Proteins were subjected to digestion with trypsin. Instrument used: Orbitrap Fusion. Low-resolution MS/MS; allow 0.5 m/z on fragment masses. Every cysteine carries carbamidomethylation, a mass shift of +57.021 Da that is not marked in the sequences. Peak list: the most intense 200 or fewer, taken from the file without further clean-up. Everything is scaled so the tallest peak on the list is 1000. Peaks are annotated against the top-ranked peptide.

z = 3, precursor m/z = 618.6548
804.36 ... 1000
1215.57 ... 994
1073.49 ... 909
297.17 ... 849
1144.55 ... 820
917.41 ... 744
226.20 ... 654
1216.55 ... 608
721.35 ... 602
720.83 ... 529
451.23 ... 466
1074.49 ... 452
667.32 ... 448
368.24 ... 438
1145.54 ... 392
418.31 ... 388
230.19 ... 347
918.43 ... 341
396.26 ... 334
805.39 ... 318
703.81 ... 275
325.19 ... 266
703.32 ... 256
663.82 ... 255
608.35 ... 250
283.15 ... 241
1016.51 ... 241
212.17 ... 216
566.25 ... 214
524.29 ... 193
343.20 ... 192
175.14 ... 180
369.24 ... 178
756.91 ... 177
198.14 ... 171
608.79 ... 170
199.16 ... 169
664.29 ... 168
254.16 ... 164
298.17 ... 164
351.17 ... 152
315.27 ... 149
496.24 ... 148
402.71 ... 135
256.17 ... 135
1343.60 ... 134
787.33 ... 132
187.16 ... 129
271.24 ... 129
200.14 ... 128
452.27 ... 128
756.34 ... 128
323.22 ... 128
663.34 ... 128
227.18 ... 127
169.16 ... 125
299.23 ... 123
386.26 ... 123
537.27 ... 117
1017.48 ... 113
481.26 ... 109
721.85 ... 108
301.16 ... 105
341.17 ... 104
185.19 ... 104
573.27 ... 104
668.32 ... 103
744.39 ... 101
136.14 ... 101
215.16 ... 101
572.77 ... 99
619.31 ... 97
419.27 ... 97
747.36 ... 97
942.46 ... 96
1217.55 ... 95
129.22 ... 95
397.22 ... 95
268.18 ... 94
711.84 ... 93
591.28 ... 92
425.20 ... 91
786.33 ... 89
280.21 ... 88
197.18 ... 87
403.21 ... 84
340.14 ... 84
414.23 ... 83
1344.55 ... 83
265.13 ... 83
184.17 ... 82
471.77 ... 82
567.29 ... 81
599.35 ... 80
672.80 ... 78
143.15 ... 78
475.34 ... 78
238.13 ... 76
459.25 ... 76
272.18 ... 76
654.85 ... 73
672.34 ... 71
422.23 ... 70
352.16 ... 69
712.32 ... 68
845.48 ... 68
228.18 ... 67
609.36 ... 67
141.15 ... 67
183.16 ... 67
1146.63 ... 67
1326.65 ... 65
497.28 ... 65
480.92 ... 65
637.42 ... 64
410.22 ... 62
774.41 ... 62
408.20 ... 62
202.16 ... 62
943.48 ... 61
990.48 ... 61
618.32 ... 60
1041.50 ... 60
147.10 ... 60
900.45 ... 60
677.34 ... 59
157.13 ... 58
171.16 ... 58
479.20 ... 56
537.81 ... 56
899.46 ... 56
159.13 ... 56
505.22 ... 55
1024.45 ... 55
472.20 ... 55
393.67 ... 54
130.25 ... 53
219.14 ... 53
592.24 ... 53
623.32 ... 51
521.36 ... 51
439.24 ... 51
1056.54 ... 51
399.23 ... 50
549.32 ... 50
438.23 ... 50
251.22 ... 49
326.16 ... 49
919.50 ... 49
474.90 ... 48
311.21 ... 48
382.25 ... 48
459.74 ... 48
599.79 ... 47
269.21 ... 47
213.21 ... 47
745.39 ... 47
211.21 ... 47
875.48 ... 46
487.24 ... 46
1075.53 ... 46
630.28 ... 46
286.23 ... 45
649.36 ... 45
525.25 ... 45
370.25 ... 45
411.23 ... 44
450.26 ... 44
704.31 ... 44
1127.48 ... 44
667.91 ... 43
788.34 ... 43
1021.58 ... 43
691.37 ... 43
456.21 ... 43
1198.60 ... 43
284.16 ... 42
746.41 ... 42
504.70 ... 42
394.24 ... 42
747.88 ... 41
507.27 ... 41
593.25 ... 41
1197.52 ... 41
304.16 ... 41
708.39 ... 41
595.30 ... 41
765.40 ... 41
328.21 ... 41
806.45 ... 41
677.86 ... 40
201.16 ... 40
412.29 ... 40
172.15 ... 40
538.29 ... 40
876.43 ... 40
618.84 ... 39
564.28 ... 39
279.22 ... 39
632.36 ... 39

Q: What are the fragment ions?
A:
- 175.14: y1 +R
- 304.16: y2 +E
- 451.23: y3 +F
- 226.20: y3^2
- 566.25: y4 +D
- 667.32: y5 +T
- 804.36: y6 +H
- 402.71: y6^2
- 917.41: y7 +I
- 1016.51: y8 +V
- 1073.49: y9 +G
- 537.27: y9^2
- 1144.55: y10 +A
- 573.27: y10^2
- 1215.57: y11 +A
- 608.35: y11^2
- 1343.60: y12 +Q
- 672.34: y12^2
- 721.35: y13^2 +P
- 756.34: y14^2 +A
- 230.19: b3 +AGT
- 343.20: b4 +L
- 414.23: b5 +A
- 157.13: y1-H2O
- 786.33: y6-H2O
- 787.33: y6-NH3
- 899.46: y7-H2O
- 325.19: b4-H2O
- 396.26: b5-H2O
- 386.26: a5
- 397.22: b5-H2O 13C
- 452.27: y3 13C
- 567.29: y4 13C
- 788.34: y6-NH3 13C
- 805.39: y6 13C
- 918.43: y7 13C
- 1017.48: y8 13C
- 1074.49: y9 13C
- 1145.54: y10 13C
- 1216.55: y11 13C
- 1344.55: y12 13C

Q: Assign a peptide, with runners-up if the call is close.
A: AGTLAPQAAGVIHTDFER (99%)

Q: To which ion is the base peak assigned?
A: The peak at m/z 804.36 is y6: the last 6 residues (HTDFER), charge 1+.